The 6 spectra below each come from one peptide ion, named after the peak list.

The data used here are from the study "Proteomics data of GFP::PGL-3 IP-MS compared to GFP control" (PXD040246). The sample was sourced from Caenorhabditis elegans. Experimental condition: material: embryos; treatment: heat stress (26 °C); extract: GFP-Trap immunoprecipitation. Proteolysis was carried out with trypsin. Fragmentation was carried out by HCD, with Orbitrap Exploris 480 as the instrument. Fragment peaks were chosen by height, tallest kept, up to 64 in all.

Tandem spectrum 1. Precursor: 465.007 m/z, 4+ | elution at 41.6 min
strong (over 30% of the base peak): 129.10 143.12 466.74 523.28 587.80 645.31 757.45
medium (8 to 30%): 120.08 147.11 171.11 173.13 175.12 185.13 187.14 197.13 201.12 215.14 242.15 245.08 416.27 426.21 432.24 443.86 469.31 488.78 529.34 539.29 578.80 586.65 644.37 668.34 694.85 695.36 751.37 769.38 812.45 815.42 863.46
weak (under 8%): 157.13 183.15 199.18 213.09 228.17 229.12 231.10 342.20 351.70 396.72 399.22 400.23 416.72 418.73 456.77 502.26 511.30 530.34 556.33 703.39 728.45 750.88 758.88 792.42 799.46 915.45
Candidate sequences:
1. VKLQVDEITEEIERR | 0.99
Labelled peaks: 466.74: y7++ | 587.80: y9++ | 523.28: y8++ | 645.31: y10++ | 175.12: y1 | 694.85: y11++ | 578.80: y9-H2O++ | 812.45: b7 | 586.65: y14+++ | 815.42: y13++ | 469.31: b4 | 351.70: y5++ | 228.17: b2 | 758.88: y12++ | 915.45: y7-NH3 | 342.20: b6++

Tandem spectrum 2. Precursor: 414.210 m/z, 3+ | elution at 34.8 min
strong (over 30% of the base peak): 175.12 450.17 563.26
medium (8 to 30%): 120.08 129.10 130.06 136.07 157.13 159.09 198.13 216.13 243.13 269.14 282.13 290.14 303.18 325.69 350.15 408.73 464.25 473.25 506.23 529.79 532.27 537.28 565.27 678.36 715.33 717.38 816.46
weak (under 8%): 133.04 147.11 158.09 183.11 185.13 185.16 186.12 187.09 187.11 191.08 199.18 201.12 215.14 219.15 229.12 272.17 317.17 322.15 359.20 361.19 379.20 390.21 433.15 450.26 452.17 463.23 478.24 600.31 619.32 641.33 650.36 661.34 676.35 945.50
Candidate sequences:
1. SKYWIIC[Carbamidomethyl]DR | 0.99
Labelled peaks: 450.17: y3 | 563.26: y4 | 175.12: y1 | 565.27: b4 | 350.15: YW internal | 678.36: b5 | 290.14: y2 | 136.07: imm. Y | 159.09: imm. W | 216.13: b2 | 537.28: a4 | 282.13: y4++ | 676.35: y5 | 379.20: b3 | 433.15: y3-NH3 | 361.19: b3-H2O | 650.36: a5 | 463.23: YWI internal | 158.09: y1-NH3 | 133.04: imm. C(cam) | 478.24: KYW internal | 322.15: YW-CO internal | 661.34: b5-NH3

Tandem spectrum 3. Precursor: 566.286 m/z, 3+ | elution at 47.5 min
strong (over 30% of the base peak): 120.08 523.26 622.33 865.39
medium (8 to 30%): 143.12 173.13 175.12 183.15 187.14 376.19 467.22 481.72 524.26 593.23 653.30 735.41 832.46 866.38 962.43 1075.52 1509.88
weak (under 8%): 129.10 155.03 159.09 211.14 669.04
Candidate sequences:
1. SLEHWPDPIVFSNR | 0.99
Labelled peaks: 622.33: y5 | 523.26: y4 | 865.39: b7 | 120.08: imm. F | 183.15: PI-CO internal | 173.13: a2 | 653.30: b5 | 962.43: b8 | 481.72: b8++ | 1075.52: b9 | 467.22: b4 | 175.12: y1 | 376.19: y3 | 735.41: y6 | 832.46: y7 | 211.14: PI internal | 159.09: imm. W

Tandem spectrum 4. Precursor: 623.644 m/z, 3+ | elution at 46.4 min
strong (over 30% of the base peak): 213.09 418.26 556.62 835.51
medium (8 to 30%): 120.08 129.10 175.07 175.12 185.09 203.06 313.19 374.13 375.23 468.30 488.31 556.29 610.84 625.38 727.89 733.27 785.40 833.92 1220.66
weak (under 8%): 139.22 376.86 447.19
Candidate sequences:
1. DSPDFSGNDVPLHLSIR | 0.99
Labelled peaks: 835.51: y7 | 213.09: PD internal | 418.26: y7++ | 556.62: y15+++ 13C | 556.29: y15+++ | 175.07: a2 | 610.84: y11++ | 785.40: y14++ | 727.89: y13++ | 203.06: b2 | 488.31: y4 | 313.19: y5++ | 833.92: y15++ | 374.13: SGND internal | 185.09: SP internal | 120.08: imm. F | 625.38: y5 | 375.23: y3 | 175.12: y1 | 1220.66: y11

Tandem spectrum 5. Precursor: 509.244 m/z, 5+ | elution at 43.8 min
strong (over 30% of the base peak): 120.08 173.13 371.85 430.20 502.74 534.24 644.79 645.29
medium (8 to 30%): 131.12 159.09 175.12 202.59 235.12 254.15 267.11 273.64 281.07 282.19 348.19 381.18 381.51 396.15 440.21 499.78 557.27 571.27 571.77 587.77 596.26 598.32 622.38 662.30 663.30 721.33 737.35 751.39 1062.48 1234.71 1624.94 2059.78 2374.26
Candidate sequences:
1. HEHGLFWPHLPESDFDHIGSGK | 0.90
Labelled peaks: 120.08: imm. F | 645.29: y12++ 13C | 644.79: y12++ | 502.74: b8++ | 430.20: y12+++ | 159.09: imm. W | 571.77: b9++ 13C | 598.32: y6 | 571.27: b9++ | 1062.48: y10 | 721.33: b6 | 381.51: b9+++ 13C | 348.19: y4 | 381.18: b9+++ | 267.11: b2 | 596.26: y11++ | 202.59: b3++ | 235.12: PH internal

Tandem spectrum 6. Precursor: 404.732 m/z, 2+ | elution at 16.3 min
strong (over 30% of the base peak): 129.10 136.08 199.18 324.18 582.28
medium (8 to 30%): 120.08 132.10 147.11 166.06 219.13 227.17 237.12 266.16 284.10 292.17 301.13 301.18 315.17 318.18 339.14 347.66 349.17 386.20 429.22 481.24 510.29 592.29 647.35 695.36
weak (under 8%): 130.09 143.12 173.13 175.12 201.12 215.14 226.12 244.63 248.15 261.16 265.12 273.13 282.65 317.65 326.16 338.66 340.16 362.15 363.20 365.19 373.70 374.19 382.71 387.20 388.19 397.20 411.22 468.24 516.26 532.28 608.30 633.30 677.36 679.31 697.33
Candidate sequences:
1. IITYGNK | 0.99
Labelled peaks: 136.08: imm. Y | 129.10: y1-H2O | 582.28: y5 | 199.18: a2 | 147.11: y1 | 695.36: y6 | 318.18: y3 | 481.24: y4 | 227.17: b2 | 130.09: y1-NH3 | 261.16: y2 | 677.36: y6-H2O